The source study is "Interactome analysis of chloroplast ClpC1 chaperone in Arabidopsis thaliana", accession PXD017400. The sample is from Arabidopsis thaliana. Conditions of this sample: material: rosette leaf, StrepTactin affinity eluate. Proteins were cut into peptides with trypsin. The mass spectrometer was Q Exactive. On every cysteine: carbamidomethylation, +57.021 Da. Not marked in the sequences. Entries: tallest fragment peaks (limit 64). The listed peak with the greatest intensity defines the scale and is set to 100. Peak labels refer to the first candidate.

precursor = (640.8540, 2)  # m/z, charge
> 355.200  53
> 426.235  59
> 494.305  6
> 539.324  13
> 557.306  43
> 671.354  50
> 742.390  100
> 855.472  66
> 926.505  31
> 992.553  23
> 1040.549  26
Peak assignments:
y5	557.306
y6	671.354
y7	742.390
y8	855.472
y9	926.505
y10	1040.549
b3	355.200
b4	426.235
b5	539.324
Potential peptides:
1) [Formyl]-VINALANPIDGR, probability 90%
Modifications: formylation on the N-terminus; Formula: C55H93N17O18; Intensity explained: 94%; Cleavages seen: 6 of 11; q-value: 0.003; Taxon: Arabidopsis thaliana